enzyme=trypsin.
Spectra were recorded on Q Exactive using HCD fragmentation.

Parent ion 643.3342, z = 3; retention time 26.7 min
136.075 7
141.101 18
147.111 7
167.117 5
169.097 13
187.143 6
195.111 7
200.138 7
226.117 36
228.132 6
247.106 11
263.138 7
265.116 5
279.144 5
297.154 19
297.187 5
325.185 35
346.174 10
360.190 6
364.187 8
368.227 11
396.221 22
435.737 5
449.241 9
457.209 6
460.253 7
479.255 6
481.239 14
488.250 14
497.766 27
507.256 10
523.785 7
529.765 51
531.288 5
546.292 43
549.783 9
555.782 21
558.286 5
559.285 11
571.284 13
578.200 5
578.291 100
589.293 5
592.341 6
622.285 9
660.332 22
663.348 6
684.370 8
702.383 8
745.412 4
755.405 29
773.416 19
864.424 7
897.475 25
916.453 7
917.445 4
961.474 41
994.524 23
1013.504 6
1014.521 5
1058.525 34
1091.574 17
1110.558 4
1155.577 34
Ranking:
1. APQVYTIPPPK[Glutaryl]EQM[Oxidation]AK 0.90
Modifications: glutarylation on K11 and oxidation on M14
Monoisotopic mass: 1926.9761 Da
Explained intensity: 80%
Bond coverage: 11 of 15
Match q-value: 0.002
Annotated peaks:
136.075 7 Imm-Y
141.101 18 a(2)+
147.111 7 y(1)+
167.117 5 internal PP-CO
169.097 13 b(2)+
187.143 6 ?
195.111 7 internal PP
200.138 7 y(2)-H2O+
226.117 36 internal PQ
228.132 6 internal QV
247.106 11 internal YT-H2O
263.138 7 internal VY
265.116 5 internal YT
279.144 5 b(3)-H2O+
297.154 19 b(3)+
297.187 5 ?
325.185 35 internal PQV
346.174 10 internal VYT-H2O
360.190 6 ?
364.187 8 internal VYT
368.227 11 a(4)+
396.221 22 b(4)+
435.737 5 ?
449.241 9 ?
457.209 6 ?
460.253 7 ?
479.255 6 ?
481.239 14 y(7)++
488.250 14 internal PQVY
497.766 27 y(8)-CH4SO++
507.256 10 ?
523.785 7 ?
529.765 51 y(8)++
531.288 5 a(5)+
546.292 43 y(9)-CH4SO++
549.783 9 ?
555.782 21 ?
558.286 5 y(5)-CH4SO+
559.285 11 b(5)+
571.284 13 ?
578.200 5 ?
578.291 100 y(9)++
589.293 5 internal PQVYT
592.341 6 ?
622.285 9 y(5)+
660.332 22 b(6)+
663.348 6 ?
684.370 8 ?
702.383 8 internal PQVYTI
745.412 4 ?
755.405 29 b(7)-H2O+
773.416 19 b(7)+
864.424 7 y(6)+
897.475 25 ?
916.453 7 ?
917.445 4 ?
961.474 41 y(7)+
994.524 23 y(8)-CH4SO+
1013.504 6 ?
1014.521 5 ?
1058.525 34 y(8)+
1091.574 17 y(9)-CH4SO+
1110.558 4 ?
1155.577 34 y(9)+